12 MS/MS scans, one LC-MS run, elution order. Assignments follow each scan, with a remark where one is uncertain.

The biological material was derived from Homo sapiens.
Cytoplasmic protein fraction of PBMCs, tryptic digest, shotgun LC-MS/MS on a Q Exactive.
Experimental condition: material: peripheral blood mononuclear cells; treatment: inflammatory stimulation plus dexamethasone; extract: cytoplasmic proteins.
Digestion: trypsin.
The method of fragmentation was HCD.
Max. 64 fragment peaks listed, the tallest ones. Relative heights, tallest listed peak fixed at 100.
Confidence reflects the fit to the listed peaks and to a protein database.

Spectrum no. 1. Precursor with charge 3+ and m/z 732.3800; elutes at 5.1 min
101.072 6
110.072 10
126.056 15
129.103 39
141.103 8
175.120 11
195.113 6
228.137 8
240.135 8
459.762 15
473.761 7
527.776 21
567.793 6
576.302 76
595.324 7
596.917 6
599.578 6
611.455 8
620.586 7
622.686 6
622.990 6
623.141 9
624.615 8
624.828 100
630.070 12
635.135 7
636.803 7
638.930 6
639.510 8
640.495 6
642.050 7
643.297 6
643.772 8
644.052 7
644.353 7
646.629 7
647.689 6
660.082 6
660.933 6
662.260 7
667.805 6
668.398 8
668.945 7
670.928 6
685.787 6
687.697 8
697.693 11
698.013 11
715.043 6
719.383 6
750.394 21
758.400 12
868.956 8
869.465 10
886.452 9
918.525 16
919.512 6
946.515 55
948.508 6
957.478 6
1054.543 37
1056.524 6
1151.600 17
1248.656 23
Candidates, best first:
1) VQEKQHPVPPPAQNQNQVR picked at isotope +1 (90%)
Neutral mass: 2194.118 Da (M+1 peak)
Assignments: {"imm Q": 101.072, "imm H": 110.072, "y1": 175.120, "int(PP)": 195.113, "b2": 228.137, "b8^2": 473.761, "y9^2": 527.776, "y10-17^2": 567.793, "y10^2": 576.302, "b5-18": 595.324, "y11^2": 624.828, "y5": 644.353, "b6": 750.394, "y6": 758.400, "y7": 886.452, "a8": 918.525, "b8": 946.515, "y8": 957.478, "y9": 1054.543, "y10": 1151.600, "y11": 1248.656}

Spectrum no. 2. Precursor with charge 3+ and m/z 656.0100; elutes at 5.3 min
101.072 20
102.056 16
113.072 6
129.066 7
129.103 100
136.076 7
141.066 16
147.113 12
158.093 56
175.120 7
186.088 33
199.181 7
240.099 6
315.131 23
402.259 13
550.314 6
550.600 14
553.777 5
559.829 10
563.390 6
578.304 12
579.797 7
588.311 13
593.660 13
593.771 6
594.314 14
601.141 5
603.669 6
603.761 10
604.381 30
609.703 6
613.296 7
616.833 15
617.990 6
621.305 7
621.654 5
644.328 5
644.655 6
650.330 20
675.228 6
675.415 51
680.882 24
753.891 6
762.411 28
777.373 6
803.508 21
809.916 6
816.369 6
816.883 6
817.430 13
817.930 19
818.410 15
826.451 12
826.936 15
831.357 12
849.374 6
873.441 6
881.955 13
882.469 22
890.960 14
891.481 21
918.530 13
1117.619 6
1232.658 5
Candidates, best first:
1) NAEQYKDQADKASTRLK (90%)
Neutral mass: 1965.008 Da
Assignments: {"imm Q": 101.072, "imm E": 102.056, "y1-18": 129.103, "imm Y": 136.076, "y1": 147.113, "a2": 158.093, "b2": 186.088, "b3": 315.131, "y7^2": 402.259, "y10-18^2": 550.314, "y15^3": 594.314, "y5": 604.381, "y11^2": 616.833, "y16^3": 617.990, "parent-17^3": 650.330, "y6": 675.415, "y12^2": 680.882, "y13-17^2": 753.891, "y13^2": 762.411, "y7": 803.508, "y14-18^2": 817.430, "y14-17^2": 817.930, "y14^2": 826.451, "b7-18": 831.357, "b7": 849.374, "y15-18^2": 881.955, "y15^2": 890.960, "y8": 918.530, "y10": 1117.619, "y11": 1232.658}

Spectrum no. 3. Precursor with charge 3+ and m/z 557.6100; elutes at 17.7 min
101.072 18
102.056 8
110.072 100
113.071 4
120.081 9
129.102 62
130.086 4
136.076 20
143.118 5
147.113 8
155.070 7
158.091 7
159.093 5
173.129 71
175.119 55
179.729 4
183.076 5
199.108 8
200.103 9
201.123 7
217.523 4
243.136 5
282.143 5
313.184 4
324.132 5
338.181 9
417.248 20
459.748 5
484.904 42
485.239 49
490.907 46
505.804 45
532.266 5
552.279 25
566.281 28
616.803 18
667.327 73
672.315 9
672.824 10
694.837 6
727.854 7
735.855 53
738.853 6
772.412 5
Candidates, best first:
1) TVHTEWTQRDLER (90%)
Neutral mass: 1669.808 Da
Assignments: {"imm Q": 101.072, "imm E": 102.056, "imm H": 110.072, "y1-17": 158.091, "imm W": 159.093, "a2": 173.129, "y1": 175.119, "b2": 201.123, "int(LE)": 243.136, "b3": 338.181, "y3": 417.248, "y11^3": 490.907, "y4": 532.266, "y8^2": 552.279, "y9^2": 616.803, "y10^2": 667.327, "y11^2": 735.855}

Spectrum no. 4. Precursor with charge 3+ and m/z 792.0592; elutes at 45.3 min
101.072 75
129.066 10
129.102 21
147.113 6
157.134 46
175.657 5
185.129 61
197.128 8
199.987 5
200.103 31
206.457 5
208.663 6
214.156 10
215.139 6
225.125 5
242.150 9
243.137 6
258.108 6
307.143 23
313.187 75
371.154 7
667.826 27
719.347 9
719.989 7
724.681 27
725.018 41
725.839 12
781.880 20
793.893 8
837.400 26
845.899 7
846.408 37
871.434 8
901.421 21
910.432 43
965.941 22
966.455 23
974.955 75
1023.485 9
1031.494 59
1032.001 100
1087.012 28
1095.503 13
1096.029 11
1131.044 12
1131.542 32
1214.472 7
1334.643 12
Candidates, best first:
1) IAQLEEQLDNETKERQAAC[Carbamidomethyl]K (99%)
Neutral mass: 2373.156 Da
Assignments: {"imm Q": 101.072, "y1-18": 129.102, "y1": 147.113, "a2": 157.134, "b2": 185.129, "int(AQ)": 200.103, "int(QL-28)": 214.156, "int(QL)": 242.150, "int(EQ)": 258.108, "y2": 307.143, "b3": 313.187, "y11^2": 667.826, "y13^2": 781.880, "y14-17^2": 837.400, "y15-18^2": 901.421, "y15^2": 910.432, "y16-18^2": 965.941, "y16^2": 974.955, "y17^2": 1031.494, "y17^2 13C": 1032.001, "y18-17^2": 1087.012, "y19^2": 1131.044, "y11": 1334.643}

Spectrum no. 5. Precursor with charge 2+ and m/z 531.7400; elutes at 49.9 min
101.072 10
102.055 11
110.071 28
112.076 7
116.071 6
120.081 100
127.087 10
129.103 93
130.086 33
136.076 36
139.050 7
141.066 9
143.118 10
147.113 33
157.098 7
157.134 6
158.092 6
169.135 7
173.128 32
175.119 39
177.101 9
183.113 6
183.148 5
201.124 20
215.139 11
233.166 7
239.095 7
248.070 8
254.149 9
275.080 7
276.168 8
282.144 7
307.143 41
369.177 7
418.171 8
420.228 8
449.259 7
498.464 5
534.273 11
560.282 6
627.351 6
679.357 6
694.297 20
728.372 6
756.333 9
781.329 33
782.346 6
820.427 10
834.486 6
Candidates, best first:
1) [Gln->pyro-Glu]-QGLSC[Carbamidomethyl]NLC[Carbamidomethyl]K (99%)
Neutral mass: 1061.465 Da
Assignments: {"imm Q": 101.072, "y1-18": 129.103, "y1-17": 130.086, "a2": 141.066, "y1": 147.113, "a3": 254.149, "b3": 282.144, "y2": 307.143, "b4": 369.177, "y3": 420.228, "y4": 534.273, "y5": 694.297, "b7": 756.333, "y6": 781.329}

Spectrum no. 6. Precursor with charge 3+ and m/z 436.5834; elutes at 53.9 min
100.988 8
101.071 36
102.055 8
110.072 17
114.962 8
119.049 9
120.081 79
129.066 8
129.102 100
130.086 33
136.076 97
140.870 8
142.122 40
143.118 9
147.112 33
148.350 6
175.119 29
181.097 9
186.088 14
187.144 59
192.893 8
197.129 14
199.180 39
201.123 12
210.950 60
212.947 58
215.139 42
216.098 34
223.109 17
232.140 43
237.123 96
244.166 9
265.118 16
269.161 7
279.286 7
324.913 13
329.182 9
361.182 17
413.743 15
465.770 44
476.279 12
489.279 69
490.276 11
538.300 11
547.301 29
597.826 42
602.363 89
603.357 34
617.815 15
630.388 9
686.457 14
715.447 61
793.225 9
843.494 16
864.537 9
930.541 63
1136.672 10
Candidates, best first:
1) ITYSQIIKEGR (99%)
Neutral mass: 1306.728 Da
Assignments: {"imm Q": 101.071, "imm E": 102.055, "imm Y": 136.076, "y1": 175.119, "y3^2": 181.097, "a2": 187.144, "b2-18": 197.129, "b2": 215.139, "int(SQ)": 216.098, "y2": 232.140, "int(TY-28)": 237.123, "int(TY)": 265.118, "int(SQI)": 329.182, "y3": 361.182, "y7-17^2": 413.743, "y8^2": 465.770, "y4": 489.279, "y9-18^2": 538.300, "y9^2": 547.301, "y10^2": 597.826, "y5": 602.363, "y6": 715.447, "y7": 843.494, "y8": 930.541}

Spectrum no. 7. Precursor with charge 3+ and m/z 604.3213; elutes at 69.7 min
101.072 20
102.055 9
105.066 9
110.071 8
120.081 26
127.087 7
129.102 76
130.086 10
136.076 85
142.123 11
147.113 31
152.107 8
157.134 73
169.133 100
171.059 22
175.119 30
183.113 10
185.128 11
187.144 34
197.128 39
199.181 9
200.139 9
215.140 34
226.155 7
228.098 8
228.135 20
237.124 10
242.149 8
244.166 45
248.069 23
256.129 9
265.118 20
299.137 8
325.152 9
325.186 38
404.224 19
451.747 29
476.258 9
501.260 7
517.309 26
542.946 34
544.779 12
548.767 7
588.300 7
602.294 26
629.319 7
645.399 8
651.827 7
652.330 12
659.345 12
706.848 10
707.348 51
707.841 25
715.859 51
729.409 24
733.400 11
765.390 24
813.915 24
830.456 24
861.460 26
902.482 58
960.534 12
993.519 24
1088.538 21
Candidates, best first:
1) AIPVQVDGEPC[Carbamidomethyl]KLAASR (99%)
Neutral mass: 1809.942 Da
Assignments: {"imm Q": 101.072, "imm E": 102.055, "a2": 157.134, "y1": 175.119, "b2": 185.128, "int(PVQ)": 325.186, "y4": 404.224, "y8^2": 451.747, "y5": 517.309, "y15^3": 542.946, "y10^2": 544.779, "y11^2": 602.294, "y6": 645.399, "y12^2": 651.827, "y13-18^2": 706.848, "y13-17^2": 707.348, "y13^2": 715.859, "y14^2": 765.390, "y15^2": 813.915, "y16-18^2": 861.460, "y8": 902.482, "y10": 1088.538}

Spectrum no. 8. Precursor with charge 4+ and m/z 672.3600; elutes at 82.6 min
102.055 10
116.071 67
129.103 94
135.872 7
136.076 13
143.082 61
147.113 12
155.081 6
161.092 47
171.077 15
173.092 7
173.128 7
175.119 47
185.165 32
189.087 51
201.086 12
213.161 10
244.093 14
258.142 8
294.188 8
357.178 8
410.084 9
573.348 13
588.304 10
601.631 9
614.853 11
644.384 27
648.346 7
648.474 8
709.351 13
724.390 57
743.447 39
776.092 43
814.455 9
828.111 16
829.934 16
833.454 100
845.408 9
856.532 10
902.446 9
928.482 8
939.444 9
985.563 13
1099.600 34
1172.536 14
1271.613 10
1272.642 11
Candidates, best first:
1) STGDGTLGRASEVEVKNEIVANVGKR (90%)
Neutral mass: 2685.411 Da
Assignments: {"imm E": 102.055, "a2": 161.092, "b2-18": 171.077, "y1": 175.119, "int(IV-28)": 185.165, "b2": 189.087, "int(IV)": 213.161, "int(NE)": 244.093, "int(NEI)": 357.178, "y5": 573.348, "y6": 644.384, "y7": 743.447, "y22^3": 776.092, "y23^3": 814.455, "y24^3": 833.454, "b9": 845.408, "y8": 856.532, "y9": 985.563, "y10": 1099.600}

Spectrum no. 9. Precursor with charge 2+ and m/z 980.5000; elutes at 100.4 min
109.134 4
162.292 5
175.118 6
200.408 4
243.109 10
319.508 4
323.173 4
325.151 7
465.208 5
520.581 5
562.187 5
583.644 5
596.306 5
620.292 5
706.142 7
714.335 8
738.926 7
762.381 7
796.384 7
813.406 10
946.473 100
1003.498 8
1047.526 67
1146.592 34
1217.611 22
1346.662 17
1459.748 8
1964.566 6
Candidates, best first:
1) VNQSALEAVTPSPSFQQR picked at isotope +1 (90%)
Neutral mass: 1958.985 Da (M+1 peak)
Assignments: {"y1": 175.118, "int(NQ)": 243.109, "b3-17": 325.151, "b6-17": 596.306, "y6": 762.381, "b8-17": 796.384, "b8": 813.406, "y8": 946.473, "y9": 1047.526, "y10": 1146.592, "y11": 1217.611, "y12": 1346.662, "y13": 1459.748}

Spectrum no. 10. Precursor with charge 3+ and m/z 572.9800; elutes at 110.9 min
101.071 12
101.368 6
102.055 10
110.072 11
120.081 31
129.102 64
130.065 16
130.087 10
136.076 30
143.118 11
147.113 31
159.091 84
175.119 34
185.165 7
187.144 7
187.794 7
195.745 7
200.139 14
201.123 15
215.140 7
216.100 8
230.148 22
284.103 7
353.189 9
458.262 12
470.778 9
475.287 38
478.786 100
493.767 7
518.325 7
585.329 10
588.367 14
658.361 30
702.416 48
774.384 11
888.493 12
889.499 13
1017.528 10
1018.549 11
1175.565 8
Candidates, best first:
1) TKEVIQEWNLTNIK picked at isotope +1 (70%)
2) TKEVIQ[Deamidated]EWNLTNIK (20%)
The 1 Da shift has two readings: isotope or deamidation.
Neutral mass: 1715.918 Da (M+1 peak)
Assignments for the first candidate: {"imm Q": 101.071, "imm E": 102.055, "y1-18": 129.102, "y1-17": 130.087, "y1": 147.113, "imm W": 159.091, "b2": 230.148, "b4": 458.262, "y4": 475.287, "y5": 588.367, "y6": 702.416, "y7": 888.493, "y7 13C": 889.499, "y8": 1017.528}

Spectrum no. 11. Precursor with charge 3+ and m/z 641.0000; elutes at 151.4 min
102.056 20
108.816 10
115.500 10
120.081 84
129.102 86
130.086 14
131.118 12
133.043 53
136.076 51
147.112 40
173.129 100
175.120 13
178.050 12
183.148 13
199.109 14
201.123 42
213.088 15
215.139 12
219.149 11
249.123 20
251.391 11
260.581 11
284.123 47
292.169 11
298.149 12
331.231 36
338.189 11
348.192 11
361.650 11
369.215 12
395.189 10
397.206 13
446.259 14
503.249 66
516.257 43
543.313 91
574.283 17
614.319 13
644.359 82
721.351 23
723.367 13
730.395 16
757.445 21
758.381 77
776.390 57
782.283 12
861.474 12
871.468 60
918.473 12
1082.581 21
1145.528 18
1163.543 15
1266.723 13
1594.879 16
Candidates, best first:
1) EFTRLEIC[Carbamidomethyl]NLTPDALK picked at isotope +1 (90%)
Neutral mass: 1919.978 Da (M+1 peak)
Assignments: {"a1": 102.056, "imm F": 120.081, "y1-18": 129.102, "y1-17": 130.086, "imm C(cam)": 133.043, "y1": 147.112, "int(PD)": 213.088, "int(LT)": 215.139, "a2": 249.123, "int(PDA)": 284.123, "y3": 331.231, "int(PDAL)": 397.206, "y4": 446.259, "y9^2": 516.257, "y5": 543.313, "y6": 644.359, "y7": 757.445, "b6-18": 758.381, "b6": 776.390, "b7-18": 871.468, "b9-18": 1145.528, "b9": 1163.543}

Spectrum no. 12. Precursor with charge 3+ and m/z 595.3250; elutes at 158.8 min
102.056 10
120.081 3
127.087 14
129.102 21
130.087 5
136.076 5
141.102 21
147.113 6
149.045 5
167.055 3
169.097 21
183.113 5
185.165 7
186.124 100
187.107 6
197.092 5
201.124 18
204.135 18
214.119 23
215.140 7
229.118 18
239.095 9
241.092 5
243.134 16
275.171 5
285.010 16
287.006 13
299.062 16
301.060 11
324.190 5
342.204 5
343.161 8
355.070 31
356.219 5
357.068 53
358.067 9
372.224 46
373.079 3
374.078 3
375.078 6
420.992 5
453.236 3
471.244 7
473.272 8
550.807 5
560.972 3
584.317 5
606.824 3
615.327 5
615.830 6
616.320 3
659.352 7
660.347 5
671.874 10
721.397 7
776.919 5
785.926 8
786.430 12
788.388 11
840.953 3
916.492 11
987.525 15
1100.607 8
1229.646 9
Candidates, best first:
1) NVEVIELAKEWTPAGK (99%)
Neutral mass: 1782.953 Da
Assignments: {"imm E": 102.056, "y1-18": 129.102, "y1-17": 130.087, "int(PA-28)": 141.102, "y1": 147.113, "int(PA)": 169.097, "a2": 186.124, "y2-17": 187.107, "b2-17": 197.092, "int(VE-28)": 201.124, "y2": 204.135, "b2": 214.119, "int(IE-28)": 215.140, "int(VE)": 229.118, "int(IE)": 243.134, "y3": 275.171, "int(EVI-18)": 324.190, "int(EVI)": 342.204, "b3": 343.161, "int(IEL)": 356.219, "y4": 372.224, "int(EVIE)": 471.244, "y5": 473.272, "y10^2": 550.807, "y11-17^2": 606.824, "y11^2": 615.327, "y11^2 13C": 615.830, "y6": 659.352, "y12^2": 671.874, "y13^2": 721.397, "y14-18^2": 776.919, "y14^2": 785.926, "y14^2 13C": 786.430, "y7": 788.388, "y8": 916.492, "y9": 987.525, "y10": 1100.607, "y11": 1229.646}